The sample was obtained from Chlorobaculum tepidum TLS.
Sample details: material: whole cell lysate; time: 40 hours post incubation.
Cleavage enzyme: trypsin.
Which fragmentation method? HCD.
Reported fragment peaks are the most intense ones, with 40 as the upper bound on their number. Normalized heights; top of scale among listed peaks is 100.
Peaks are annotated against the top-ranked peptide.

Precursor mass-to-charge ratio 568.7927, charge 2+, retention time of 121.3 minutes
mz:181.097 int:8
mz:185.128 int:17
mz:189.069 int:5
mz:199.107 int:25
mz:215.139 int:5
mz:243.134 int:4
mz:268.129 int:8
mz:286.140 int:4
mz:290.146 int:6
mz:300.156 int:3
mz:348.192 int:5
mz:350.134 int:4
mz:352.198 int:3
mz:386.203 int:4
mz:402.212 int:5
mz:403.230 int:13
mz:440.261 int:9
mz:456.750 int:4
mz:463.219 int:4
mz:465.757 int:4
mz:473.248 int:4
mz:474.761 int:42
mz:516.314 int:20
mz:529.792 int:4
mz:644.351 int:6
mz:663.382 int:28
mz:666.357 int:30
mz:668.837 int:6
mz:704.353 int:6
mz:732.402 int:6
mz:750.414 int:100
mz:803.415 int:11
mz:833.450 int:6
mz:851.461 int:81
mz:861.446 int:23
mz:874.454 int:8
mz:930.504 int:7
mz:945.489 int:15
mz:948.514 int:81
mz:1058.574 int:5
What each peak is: y(2) 290.146 | y(3) 403.230 | y(4) 516.314 | y(5) 663.382 | y(6) 750.414 | y(7) 851.461 | y(8) 948.514 | y(8)²⁺ 474.761 | b(2) 189.069 | y(3)-NH3 386.203 | y(6)-H2O 732.402 | y(7)-H2O 833.450 | y(8)-H2O 930.504 | y(8)-H2O²⁺ 465.757 | int. PT-H2O 181.097 | int. PT 199.107 | int. PTS-H2O 268.129 | int. PTS 286.140 | int. SFL 348.192
Ranking:
#1 GMPTSFLIDR	0.99
Mass error: +1.1 ppm; Share of listed intensity explained: 72%; Measured neutral mass: 1135.571 Da